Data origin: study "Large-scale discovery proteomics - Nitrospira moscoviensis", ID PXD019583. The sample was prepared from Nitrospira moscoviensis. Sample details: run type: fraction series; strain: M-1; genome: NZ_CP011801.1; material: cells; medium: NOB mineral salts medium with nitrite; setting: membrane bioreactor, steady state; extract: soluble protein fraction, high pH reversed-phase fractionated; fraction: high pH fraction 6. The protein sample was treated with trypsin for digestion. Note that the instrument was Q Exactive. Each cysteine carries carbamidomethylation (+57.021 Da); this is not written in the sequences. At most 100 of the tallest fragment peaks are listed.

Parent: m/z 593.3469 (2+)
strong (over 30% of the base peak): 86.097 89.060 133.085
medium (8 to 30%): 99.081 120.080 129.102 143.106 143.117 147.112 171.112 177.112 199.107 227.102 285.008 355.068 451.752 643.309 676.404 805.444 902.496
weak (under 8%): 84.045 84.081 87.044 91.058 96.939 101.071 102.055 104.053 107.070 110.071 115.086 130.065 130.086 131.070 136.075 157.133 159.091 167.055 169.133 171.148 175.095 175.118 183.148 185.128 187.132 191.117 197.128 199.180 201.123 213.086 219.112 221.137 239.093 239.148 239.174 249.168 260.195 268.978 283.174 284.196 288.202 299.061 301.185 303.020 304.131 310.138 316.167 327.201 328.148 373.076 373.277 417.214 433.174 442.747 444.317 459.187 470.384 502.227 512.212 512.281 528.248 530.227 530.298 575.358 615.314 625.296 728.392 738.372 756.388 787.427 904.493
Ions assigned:
- y1, 147.112
- y2, 260.195
- y3, 373.277
- y4, 444.317
- y5, 575.358
- y6, 676.404
- y7, 805.444
- y8, 902.496
- y8²⁺, 451.752
- b2, 171.112
- b3, 284.196
- y1-H2O, 129.102
- y1-NH3, 130.086
- y7-H2O, 787.427
- y8-H2O²⁺, 442.747
- a2, 143.117
- int(AL-CO), 157.133
- int(AL), 185.128
- int(PE-CO), 199.107
- int(PE), 227.102
- int(TMA), 304.131
- int(PET-H2O), 310.138
- int(MAL), 316.167
- int(PET), 328.148
- int(TMAL), 417.214
- int(ETMA), 433.174
- int(PETM), 459.187
- int(PETMA), 530.227
- int(PETMAL), 643.309
- Imm-E-H2O, 84.045
- Imm-K-NH3, 84.081
- Imm-L/I, 86.097
- Imm-E, 102.055
- Imm-M, 104.053
Candidate: GLLPETMALLK
P(correct): 99%
Mods: none
Calculated monoisotopic mass: 1184.6839 Da
Explained intensity: 57%
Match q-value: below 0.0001
Source protein: Acetoacetate metabolism regulatory protein AtoC (atoC, A0A0K2G9H9)
Protein's organism: Nitrospira moscoviensis
Order not fixed by the main ion series: G1-L2